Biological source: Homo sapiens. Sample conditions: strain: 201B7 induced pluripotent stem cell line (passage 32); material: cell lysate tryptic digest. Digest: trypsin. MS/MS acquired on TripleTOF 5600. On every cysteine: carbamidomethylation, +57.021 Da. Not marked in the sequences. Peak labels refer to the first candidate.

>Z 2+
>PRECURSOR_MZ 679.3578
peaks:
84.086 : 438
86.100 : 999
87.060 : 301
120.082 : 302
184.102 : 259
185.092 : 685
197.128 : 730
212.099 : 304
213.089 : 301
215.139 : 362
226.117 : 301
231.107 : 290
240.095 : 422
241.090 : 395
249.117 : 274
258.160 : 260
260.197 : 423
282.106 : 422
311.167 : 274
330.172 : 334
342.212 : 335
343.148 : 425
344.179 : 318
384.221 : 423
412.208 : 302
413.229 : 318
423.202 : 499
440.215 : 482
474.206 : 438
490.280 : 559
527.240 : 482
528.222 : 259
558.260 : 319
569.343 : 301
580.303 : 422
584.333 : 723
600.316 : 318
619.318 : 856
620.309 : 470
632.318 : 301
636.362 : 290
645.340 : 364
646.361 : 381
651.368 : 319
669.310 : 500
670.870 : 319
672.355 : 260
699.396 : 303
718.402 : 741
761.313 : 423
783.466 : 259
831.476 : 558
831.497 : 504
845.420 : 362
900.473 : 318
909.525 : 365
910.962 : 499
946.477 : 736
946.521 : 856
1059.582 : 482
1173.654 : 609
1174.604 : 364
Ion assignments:
260.197 → y_2
490.280 → y_4
619.318 → y_5
718.402 → y_6
831.476 → y_7
946.521 → y_8
1059.582 → y_9
1173.654 → y_10
185.092 → b_2
527.240 → b_5
282.106 → b_3-NH3
344.179 → internal-TEI
440.215 → internal-PNLD
Likeliest peptide: SPNLDLVETEIK (confidence 99%)
Mods: none; Calculated monoisotopic mass: 1356.7137 Da; Precursor mass error: -9.3 ppm; Bond coverage: 8 of 11; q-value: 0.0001; From protein: Rab3 GTPase-activating protein non-catalytic subunit (RAB3GAP2, Q9H2M9); Organism: Homo sapiens; Precursor neutral mass: 1356.701 Da